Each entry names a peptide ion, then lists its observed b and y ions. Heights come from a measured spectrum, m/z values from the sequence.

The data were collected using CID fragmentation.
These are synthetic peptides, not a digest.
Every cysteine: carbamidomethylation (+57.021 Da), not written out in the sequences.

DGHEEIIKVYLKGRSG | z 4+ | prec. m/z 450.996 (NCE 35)
160.090; 0.001 [y3++]
163.071; 0.005 [y2]
173.056; 0.019 [b2]
220.082; 0.001 [b4++]
252.648; 0.040 [y5++]
260.817; 0.018 [y7+++]
284.604; 0.016 [b5++]
308.159; 0.009 [b8+++]
309.190; 0.032 [y6++]
310.115; 0.132 [b3]
319.172; 0.030 [y3]
336.538; 0.038 [y9+++]
341.146; 0.040 [b6++]
341.182; 0.040 [b9+++]
374.233; 0.109 [y10+++]
376.194; 0.820 [y4]
390.722; 0.067 [y7++]
411.927; 0.367 [y11+++]
433.231; 0.186 [b11+++]
439.157; 0.149 [b4]
440.256; 0.215 [y8++]
461.735; 0.010 [b8++]
494.937; 0.014 [b13+++]
497.956; 0.179 [y13+++]
504.289; 1.000 [y5]
504.303; 1.000 [y9++]
511.269; 0.062 [b9++]
543.642; 0.129 [y14+++]
560.846; 0.198 [y10++]
562.649; 0.067 [y15+++]
568.200; 0.368 [b5]
617.373; 0.123 [y6]
617.388; 0.123 [y11++]
649.343; 0.029 [b11++]
681.284; 0.155 [b6]
713.390; 0.021 [b12++]
746.430; 0.030 [y13++]
780.436; 0.056 [y7]
794.368; 0.091 [b7]
843.470; 0.001 [y15++]
863.468; 0.002 [b15++]
879.505; 0.024 [y8]
922.463; 0.008 [b8]
1007.600; 0.001 [y9]
1021.531; 0.003 [b9]
1120.684; 0.001 [y10]
1184.595; 0.002 [b10]

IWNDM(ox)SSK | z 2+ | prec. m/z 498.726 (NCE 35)
147.113; 0.005 [y1]
234.145; 0.008 [y2]
292.123; 0.001 [y5++]
300.171; 0.348 [b2]
321.177; 0.018 [y3]
349.145; 0.001 [y6++]
414.214; 0.036 [b3]
442.184; 0.099 [y7++]
468.212; 0.044 [y4]
529.241; 0.027 [b4]
583.239; 0.085 [y5]
676.276; 0.018 [b5]
697.282; 1.000 [y6]
763.308; 0.005 [b6]
850.340; 0.013 [b7]
883.361; 0.164 [y7]

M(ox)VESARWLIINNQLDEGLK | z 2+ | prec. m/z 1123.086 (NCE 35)
317.218; 0.026 [y3]
376.154; 0.007 [b3]
446.261; 0.661 [y4]
463.186; 0.006 [b4]
534.223; 0.023 [b5]
551.789; 0.057 [b9++]
561.288; 0.237 [y5]
572.304; 0.047 [y10++]
608.331; 0.022 [b10++]
628.846; 0.012 [y11++]
665.353; 0.039 [b11++]
674.372; 0.171 [y6]
685.388; 0.011 [y12++]
690.324; 0.125 [b6]
722.374; 0.008 [b12++]
778.428; 0.058 [y13++]
786.404; 0.063 [b13++]
802.430; 0.163 [y7]
842.946; 0.069 [b14++]
856.478; 0.116 [y14++]
876.403; 0.127 [b7]
891.997; 0.117 [y15++]
916.473; 0.293 [y8]
935.513; 0.710 [y16++]
964.980; 0.066 [b16++]
989.487; 0.435 [b8]
993.491; 0.115 [b17++]
1030.516; 0.784 [y9]
1049.568; 0.197 [y18++]
1050.033; 0.197 [b18++]
1102.571; 1.000 [b9]
1143.600; 0.547 [y10]
1215.655; 0.778 [b10]
1256.684; 0.415 [y11]
1329.698; 0.254 [b11]
1369.769; 0.179 [y12]
1443.741; 0.140 [b12]
1555.848; 0.148 [y13]
1571.800; 0.171 [b13]
1684.884; 0.205 [b14]
1711.949; 0.042 [y14]
1782.986; 0.062 [y15]
1799.911; 0.888 [b15]
1870.018; 0.007 [y16]
1928.953; 0.347 [b16]
1985.975; 0.014 [b17]

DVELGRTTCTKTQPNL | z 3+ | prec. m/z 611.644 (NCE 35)
215.103; 0.161 [b2]
246.145; 0.029 [y2]
343.198; 0.112 [y3]
344.145; 0.184 [b3]
386.203; 0.036 [b7++]
401.227; 0.028 [y7++]
436.727; 0.057 [b8++]
457.229; 0.141 [b4]
471.256; 0.051 [y4]
481.242; 0.108 [y8++]
514.251; 0.034 [b5]
516.743; 0.043 [b9++]
567.266; 0.300 [b10++]
572.304; 0.051 [y5]
582.290; 0.117 [y10++]
631.314; 0.041 [b11++]
660.340; 0.035 [y11++]
670.352; 0.025 [b6]
681.838; 0.075 [b12++]
688.851; 0.493 [y12++]
700.399; 0.057 [y6]
745.393; 0.558 [y13++]
745.867; 0.558 [b13++]
771.400; 0.067 [b7]
794.393; 0.115 [b14++]
801.446; 0.243 [y7]
809.914; 1.000 [y14++]
851.415; 0.692 [b15++]
859.449; 0.053 [y15++]
872.447; 0.029 [b8]
961.477; 0.062 [y8]
1032.478; 0.006 [b9]
1062.525; 0.003 [y9]
1133.526; 0.008 [b10]
1163.573; 0.009 [y10]

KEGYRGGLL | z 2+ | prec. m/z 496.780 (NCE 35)
245.186; 0.010 [y2]
258.145; 0.031 [b2]
258.169; 0.031 [y5++]
302.207; 0.002 [y3]
315.166; 0.003 [b3]
317.669; 0.004 [b5++]
346.180; 0.002 [b6++]
359.229; 0.005 [y4]
368.211; 0.003 [y7++]
374.690; 0.009 [b7++]
431.233; 0.173 [b8++]
515.330; 0.033 [y5]
634.331; 0.024 [b5]
678.393; 0.044 [y6]
691.352; 0.004 [b6]
735.415; 0.765 [y7]
748.374; 0.015 [b7]
861.458; 0.046 [b8]
864.457; 1.000 [y8]

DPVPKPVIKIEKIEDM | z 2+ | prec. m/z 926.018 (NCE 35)
265.085; 0.002 [y2]
312.155; 0.010 [b3]
394.128; 0.005 [y3]
409.208; 0.002 [b4]
503.268; 0.001 [y8++]
507.212; 0.010 [y4]
537.303; 0.005 [b5]
544.347; 0.002 [b10++]
559.810; 0.001 [y9++]
609.344; 0.004 [y10++]
634.356; 0.005 [b6]
635.307; 0.047 [y5]
657.870; 0.097 [y11++]
672.916; 0.035 [b12++]
721.918; 0.015 [y12++]
729.458; 0.072 [b13++]
733.424; 0.006 [b7]
764.349; 0.038 [y6]
770.444; 0.826 [y13++]
793.979; 0.436 [b14++]
819.979; 0.119 [y14++]
846.508; 0.013 [b8]
851.493; 0.294 [b15++]
868.505; 1.000 [y15++]
877.434; 0.033 [y7]
974.603; 0.014 [b9]
1005.529; 0.036 [y8]
1087.687; 0.017 [b10]
1118.613; 0.017 [y9]
1216.730; 0.023 [b11]
1217.681; 0.020 [y10]
1314.734; 0.168 [y11]
1344.825; 0.011 [b12]
1442.829; 0.007 [y12]
1457.909; 0.003 [b13]
1539.881; 0.066 [y13]
1586.952; 0.001 [b14]
1638.950; 0.001 [y14]
1701.979; 0.001 [b15]